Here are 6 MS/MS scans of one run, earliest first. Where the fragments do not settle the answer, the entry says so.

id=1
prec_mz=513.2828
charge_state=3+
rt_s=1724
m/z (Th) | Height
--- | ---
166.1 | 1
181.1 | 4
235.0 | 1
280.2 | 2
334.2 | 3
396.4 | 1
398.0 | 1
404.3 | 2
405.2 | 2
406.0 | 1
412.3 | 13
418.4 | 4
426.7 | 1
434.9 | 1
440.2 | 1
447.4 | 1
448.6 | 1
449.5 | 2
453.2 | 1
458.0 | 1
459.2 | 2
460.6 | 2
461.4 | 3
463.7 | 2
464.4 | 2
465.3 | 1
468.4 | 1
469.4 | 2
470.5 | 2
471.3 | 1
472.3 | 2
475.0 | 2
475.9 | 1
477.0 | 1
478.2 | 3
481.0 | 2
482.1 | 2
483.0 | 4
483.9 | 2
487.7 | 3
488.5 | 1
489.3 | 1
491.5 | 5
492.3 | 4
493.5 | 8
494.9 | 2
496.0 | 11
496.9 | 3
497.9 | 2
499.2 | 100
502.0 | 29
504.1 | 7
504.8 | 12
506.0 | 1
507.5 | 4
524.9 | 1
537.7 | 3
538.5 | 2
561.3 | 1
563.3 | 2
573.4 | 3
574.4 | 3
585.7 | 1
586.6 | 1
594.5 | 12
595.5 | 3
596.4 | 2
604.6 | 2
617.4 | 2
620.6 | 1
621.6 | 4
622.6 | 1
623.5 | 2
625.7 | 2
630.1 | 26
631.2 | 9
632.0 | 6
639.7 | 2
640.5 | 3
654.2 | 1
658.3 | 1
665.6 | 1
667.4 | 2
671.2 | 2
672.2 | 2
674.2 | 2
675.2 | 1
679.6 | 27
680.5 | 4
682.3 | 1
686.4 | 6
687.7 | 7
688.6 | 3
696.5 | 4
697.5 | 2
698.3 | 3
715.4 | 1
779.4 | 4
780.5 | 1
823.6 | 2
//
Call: [Carbamyl]-HVALNHHINQALK
Probability correct: 0.85
Next best: something else, 0.15
Identified fragments: 181.1 [b1] | 280.2 [b2] | 412.3 [y7(2+)] | 573.4 [y5] | 594.5 [y10(2+)] | 630.1 [y11(2+)] | 679.6 [y12(2+)] | 686.4 [y6] | 696.5 [b12(2+)]

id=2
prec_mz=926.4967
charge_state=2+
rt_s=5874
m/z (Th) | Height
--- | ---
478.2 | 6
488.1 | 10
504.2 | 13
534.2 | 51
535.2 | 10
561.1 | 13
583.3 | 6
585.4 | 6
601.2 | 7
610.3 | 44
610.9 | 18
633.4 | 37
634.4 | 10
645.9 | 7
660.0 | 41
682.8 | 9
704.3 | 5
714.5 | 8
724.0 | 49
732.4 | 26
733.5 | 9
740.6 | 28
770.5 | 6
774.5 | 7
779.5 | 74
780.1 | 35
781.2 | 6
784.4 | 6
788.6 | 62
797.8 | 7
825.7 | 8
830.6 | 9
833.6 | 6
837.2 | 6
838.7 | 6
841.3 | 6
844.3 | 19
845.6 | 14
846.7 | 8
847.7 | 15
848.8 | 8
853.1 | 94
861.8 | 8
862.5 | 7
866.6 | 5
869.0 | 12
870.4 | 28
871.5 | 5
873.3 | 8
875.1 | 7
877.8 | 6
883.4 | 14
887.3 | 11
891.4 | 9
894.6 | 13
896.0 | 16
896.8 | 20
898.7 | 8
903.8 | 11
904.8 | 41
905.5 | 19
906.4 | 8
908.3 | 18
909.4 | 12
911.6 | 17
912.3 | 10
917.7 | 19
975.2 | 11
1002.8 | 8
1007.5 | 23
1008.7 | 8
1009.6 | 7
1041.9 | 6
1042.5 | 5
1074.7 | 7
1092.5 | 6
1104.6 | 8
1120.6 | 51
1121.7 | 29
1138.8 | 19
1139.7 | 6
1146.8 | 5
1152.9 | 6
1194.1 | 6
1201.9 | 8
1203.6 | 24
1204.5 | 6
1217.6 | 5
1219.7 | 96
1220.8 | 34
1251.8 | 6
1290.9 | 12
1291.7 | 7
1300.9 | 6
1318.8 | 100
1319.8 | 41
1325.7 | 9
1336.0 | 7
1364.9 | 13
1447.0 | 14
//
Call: [Carbamidomethyl]-ISDDIIRHIVVKEEE
Probability correct: 0.80
Next best: something else, 0.20
Identified fragments: 488.1 [b4] | 504.2 [b8(2+)] | 534.2 [y4] | 535.2 [y4 13C] | 583.3 [b5-H2O] | 601.2 [b5] | 610.3 [b10(2+)] | 633.4 [y5] | 634.4 [y5 13C] | 660.0 [b11(2+)] | 682.8 [y11(2+)] | 724.0 [b12(2+)] | 732.4 [y6] | 733.5 [y6 13C] | 740.6 [y12(2+)] | 788.6 [b13(2+)] | 845.6 [y7] | 846.7 [y7 13C] | 853.1 [b14(2+)] | 870.4 [b7] | 871.5 [b7 13C] | 917.7 [prec-H2O(2+)] | 1007.5 [b8] | 1008.7 [b8 13C] | 1120.6 [b9] | 1121.7 [b9 13C] | 1138.8 [y9] | 1139.7 [y9 13C] | 1219.7 [b10] | 1220.8 [b10 13C] | 1251.8 [y10] | 1300.9 [b11-H2O] | 1318.8 [b11] | 1319.8 [b11 13C] | 1364.9 [y11] | 1447.0 [b12]

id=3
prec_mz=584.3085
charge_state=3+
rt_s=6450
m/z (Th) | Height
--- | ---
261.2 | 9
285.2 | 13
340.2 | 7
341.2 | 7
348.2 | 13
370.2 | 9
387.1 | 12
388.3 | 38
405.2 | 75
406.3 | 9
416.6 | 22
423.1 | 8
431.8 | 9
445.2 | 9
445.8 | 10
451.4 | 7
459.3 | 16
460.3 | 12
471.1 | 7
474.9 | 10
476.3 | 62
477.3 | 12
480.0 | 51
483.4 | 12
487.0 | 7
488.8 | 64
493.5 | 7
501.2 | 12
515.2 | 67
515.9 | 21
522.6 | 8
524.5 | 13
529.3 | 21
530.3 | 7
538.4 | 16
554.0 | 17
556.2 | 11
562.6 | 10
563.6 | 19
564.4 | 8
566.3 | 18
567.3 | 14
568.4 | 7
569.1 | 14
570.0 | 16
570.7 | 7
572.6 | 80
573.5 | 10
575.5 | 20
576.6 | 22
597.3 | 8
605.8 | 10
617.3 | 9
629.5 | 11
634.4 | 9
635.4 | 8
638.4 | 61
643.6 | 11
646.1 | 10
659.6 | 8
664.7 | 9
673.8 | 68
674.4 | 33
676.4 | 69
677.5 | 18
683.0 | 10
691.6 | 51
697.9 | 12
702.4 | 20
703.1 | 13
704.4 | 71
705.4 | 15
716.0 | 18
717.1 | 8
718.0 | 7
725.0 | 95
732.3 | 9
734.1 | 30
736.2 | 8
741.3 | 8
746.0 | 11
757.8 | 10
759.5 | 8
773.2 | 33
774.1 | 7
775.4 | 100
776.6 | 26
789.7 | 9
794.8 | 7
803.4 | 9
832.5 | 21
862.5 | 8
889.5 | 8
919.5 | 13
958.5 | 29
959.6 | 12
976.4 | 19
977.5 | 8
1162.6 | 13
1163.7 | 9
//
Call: [Carbamyl]-KIPFFVGGSADLAGSNK
Probability correct: 0.45
Next best: K[Carbamyl]IPFFVGGSADLAGSNK, 0.40; something else, 0.15
Too few site-determining ions to place the modification firmly.
Identified fragments, assuming the first: 261.2 [y2] | 285.2 [b2] | 348.2 [y3] | 388.3 [y8(2+) or b6(2+)] | 405.2 [y4] | 406.3 [y4 13C] | 431.8 [y9(2+)] | 445.2 [b8(2+)] | 451.4 [y10-H2O(2+)] | 476.3 [y5] | 477.3 [y5 13C] | 480.0 [b9-H2O(2+) or y11-H2O(2+)] | 488.8 [y11(2+) or b9(2+)] | 524.5 [b10(2+)] | 529.3 [b4] | 530.3 [b4 13C] | 538.4 [y12(2+)] | 629.5 [b12-H2O(2+)] | 638.4 [b12(2+)] | 673.8 [b13(2+)] | 676.4 [b5] | 677.5 [b5 13C] | 702.4 [b14(2+)] | 704.4 [y7] | 705.4 [y7 13C] | 734.1 [y15(2+)] | 746.0 [b15(2+)] | 775.4 [y8] | 776.6 [y8 13C] | 832.5 [b7] | 862.5 [y9] | 889.5 [b8] | 919.5 [y10] | 958.5 [b9-H2O or y11-H2O] | 976.4 [y11 or b9] | 1162.6 [b11] | 1163.7 [b11 13C]

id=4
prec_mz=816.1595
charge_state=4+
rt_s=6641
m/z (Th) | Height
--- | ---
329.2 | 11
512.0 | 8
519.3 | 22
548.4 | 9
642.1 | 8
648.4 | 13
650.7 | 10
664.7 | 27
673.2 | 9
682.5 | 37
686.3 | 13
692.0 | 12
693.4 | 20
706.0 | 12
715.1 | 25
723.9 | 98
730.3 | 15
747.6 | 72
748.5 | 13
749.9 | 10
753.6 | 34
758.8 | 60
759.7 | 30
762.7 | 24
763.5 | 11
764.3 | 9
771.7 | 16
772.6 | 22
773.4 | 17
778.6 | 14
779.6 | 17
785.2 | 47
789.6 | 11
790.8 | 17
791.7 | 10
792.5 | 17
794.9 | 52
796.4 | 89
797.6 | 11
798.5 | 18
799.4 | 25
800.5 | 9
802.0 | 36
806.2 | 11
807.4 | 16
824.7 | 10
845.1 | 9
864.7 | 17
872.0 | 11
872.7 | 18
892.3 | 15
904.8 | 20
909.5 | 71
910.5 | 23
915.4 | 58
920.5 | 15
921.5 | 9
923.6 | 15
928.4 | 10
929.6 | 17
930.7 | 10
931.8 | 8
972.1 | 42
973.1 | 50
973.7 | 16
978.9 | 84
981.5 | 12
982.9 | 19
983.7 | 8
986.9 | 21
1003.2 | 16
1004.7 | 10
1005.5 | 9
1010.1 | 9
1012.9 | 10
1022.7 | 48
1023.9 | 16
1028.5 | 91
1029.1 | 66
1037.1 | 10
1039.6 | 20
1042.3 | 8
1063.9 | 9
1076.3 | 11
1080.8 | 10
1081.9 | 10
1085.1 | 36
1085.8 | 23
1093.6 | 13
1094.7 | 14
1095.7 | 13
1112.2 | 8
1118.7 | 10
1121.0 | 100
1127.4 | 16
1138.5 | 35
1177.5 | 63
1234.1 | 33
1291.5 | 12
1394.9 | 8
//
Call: [Carbamyl]-DGIPGRVATVEYDPNRSANIALINYADGEK
Probability correct: 0.75
Next best: something else, 0.25
Identified fragments: 329.2 [b3] | 512.0 [y9(2+)] | 519.3 [y5] | 682.5 [y6] | 723.9 [b20(3+)] | 747.6 [b21(3+)] | 792.5 [b8-NH3] | 796.4 [y7] | 797.6 [y7 13C] | 909.5 [y8] | 915.4 [b25(3+)] | 923.6 [y17(2+)] | 978.9 [y27(3+)] | 1022.7 [y9] | 1023.9 [y9 13C] | 1028.5 [b19(2+)] | 1085.1 [b20(2+)] | 1093.6 [y10] | 1121.0 [b21(2+)] | 1127.4 [y20(2+)] | 1138.5 [b11] | 1177.5 [b22(2+)] | 1234.1 [b23(2+)]

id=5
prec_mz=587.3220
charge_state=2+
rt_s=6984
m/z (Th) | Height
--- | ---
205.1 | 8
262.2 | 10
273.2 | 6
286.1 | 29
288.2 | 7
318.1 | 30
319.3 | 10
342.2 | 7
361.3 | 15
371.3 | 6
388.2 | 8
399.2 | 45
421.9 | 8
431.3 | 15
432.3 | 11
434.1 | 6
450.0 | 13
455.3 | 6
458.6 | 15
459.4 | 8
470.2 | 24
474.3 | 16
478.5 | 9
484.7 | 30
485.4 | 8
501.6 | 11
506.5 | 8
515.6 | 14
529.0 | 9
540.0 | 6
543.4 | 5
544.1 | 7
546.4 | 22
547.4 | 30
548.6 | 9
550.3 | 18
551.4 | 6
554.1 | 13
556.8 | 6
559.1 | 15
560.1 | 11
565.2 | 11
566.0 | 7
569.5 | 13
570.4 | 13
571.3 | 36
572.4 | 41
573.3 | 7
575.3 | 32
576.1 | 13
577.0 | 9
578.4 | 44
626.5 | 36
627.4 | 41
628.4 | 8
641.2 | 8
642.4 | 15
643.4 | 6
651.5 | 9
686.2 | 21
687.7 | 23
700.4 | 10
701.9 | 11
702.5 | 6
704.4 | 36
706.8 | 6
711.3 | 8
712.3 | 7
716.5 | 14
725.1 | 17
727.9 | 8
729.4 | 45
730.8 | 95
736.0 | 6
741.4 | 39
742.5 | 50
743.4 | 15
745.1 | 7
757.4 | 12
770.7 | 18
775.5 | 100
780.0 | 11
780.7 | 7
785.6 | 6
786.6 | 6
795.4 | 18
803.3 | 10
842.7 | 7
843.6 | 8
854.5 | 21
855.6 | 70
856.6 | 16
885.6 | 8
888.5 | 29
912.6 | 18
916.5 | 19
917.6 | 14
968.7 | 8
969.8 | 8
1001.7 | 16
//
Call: [Carbamyl]-ELIAETIVDK
Probability correct: 0.90
Identified fragments: 262.2 [y2] | 286.1 [b2] | 288.2 [y5(2+)] | 361.3 [y3] | 371.3 [a3] | 388.2 [y7(2+)] | 399.2 [b3] | 470.2 [b4] | 474.3 [y4] | 575.3 [y5] | 576.1 [y5 13C] | 578.4 [prec-H2O(2+)] | 700.4 [b6] | 704.4 [y6] | 757.4 [y7-H2O] | 775.5 [y7] | 795.4 [b7-H2O] | 888.5 [y8] | 1001.7 [y9]

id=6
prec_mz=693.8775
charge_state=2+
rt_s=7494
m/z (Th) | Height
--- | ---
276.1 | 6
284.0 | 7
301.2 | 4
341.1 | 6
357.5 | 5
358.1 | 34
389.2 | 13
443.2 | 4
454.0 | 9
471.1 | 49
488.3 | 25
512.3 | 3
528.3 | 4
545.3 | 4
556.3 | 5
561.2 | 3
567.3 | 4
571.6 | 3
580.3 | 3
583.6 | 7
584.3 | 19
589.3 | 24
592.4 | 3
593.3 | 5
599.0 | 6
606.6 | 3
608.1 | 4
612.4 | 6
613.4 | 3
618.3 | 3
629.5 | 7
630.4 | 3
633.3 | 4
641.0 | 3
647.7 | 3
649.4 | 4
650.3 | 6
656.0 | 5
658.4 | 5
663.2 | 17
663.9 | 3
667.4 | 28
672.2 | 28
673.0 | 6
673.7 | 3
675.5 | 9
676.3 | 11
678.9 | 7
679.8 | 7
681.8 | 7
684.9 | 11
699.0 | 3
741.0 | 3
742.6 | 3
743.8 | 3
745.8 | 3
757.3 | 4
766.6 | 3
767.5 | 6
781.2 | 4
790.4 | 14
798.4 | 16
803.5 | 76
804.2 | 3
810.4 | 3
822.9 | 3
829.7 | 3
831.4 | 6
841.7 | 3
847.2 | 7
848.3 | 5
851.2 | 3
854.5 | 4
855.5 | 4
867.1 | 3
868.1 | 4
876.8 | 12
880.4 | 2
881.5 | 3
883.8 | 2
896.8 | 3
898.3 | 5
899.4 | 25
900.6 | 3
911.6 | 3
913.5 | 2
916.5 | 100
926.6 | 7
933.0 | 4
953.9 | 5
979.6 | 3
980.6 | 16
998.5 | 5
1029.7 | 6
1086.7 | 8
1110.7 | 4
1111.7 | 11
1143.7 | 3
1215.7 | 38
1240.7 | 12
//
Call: [Carbamyl]-QEGLIDVTVLEK
Probability correct: 0.90
Identified fragments: 276.1 [y2] | 284.0 [b2-NH3] | 301.2 [b2] | 341.1 [b3-NH3] | 358.1 [b3] | 389.2 [y3] | 443.2 [a4] | 471.1 [b4] | 488.3 [y4] | 556.3 [a5] | 567.3 [b5-NH3] | 584.3 [b5] | 589.3 [y5] | 684.9 [prec-H2O(2+)] | 798.4 [b7] | 803.5 [y7] | 881.5 [b8-H2O] | 899.4 [b8] | 900.6 [b8 13C] | 916.5 [y8] | 980.6 [b9-H2O] | 998.5 [b9] | 1029.7 [y9] | 1086.7 [y10] | 1111.7 [b10] | 1215.7 [y11] | 1240.7 [b11]

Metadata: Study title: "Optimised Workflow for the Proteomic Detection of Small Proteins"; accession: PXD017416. The sample was obtained from Bacillus subtilis subsp. subtilis str. 168. Recorded for this sample: strain: 168 trp+; material: cells; extract: Lys-C digest; method: LTQ Orbitrap Elite, CID. The method of fragmentation was CID. Low-resolution MS/MS; allow 0.5 m/z on fragment masses.